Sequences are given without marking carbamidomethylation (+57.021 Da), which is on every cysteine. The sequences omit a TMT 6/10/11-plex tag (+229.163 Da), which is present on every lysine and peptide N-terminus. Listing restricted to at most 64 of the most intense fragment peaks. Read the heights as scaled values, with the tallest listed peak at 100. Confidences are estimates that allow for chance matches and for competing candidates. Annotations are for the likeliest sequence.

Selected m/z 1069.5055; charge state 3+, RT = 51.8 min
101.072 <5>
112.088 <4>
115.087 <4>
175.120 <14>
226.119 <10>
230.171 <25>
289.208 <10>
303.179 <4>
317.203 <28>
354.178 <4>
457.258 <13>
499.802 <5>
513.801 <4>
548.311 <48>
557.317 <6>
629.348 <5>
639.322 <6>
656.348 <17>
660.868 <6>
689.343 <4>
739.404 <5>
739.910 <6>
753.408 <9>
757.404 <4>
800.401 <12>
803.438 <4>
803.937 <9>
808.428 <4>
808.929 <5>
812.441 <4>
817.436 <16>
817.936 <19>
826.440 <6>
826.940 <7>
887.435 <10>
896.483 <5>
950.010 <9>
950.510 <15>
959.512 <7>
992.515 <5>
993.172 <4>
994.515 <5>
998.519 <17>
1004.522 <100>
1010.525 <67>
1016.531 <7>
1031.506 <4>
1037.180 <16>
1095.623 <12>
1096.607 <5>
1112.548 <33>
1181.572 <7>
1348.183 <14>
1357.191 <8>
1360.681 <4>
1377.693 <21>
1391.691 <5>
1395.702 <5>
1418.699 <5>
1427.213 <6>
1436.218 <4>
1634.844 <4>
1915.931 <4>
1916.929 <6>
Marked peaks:
ion	m/z
immonium Q	101.07
immonium R-NH3	112.09
y1+	175.12
int PQ	226.12
intact tag	230.17
a1+	289.21
y2+	303.18
b1+	317.20
int QQP	354.18
b6++	457.26
b7++	513.80
b8-H3PO4++	548.31
b4+	629.35
y5-NH3+	639.32
y5+	656.35
b10-H3PO4++	660.87
y13-H3PO4++	689.34
b12-H3PO4++	753.41
b5+	757.40
y7+	800.40
b13-H3PO4++	817.44
b13-H3PO4++ isotope	817.94
y8+	887.44
b6-NH3+	896.48
b8-H3PO4+	1095.62
y10+	1112.55
y11-H3PO4+	1181.57
y13-H3PO4+	1377.69
b10+	1418.70
y18-H3PO4+	1915.93
y18-H3PO4+ isotope	1916.93
Peptide: SPSQQRLS(ph)PQGQQPVS(ph)PQSGSPQQQR
Chance of being right: 99%
Mods: phosphorylation on S8 and phosphorylation on S16
Theoretical neutral mass: 3205.4870 Da
Explained intensity: 50%
Backbone bonds with an ion: 12 of 25
Taxon: Mus musculus

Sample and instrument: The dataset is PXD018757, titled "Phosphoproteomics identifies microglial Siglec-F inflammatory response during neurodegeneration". Organism of origin: Mus musculus. Sample conditions: method: TMT labelled, phosphopeptide enrichment, LC-MS/MS. The protease here was trypsin. Spectra were acquired by HCD fragmentation.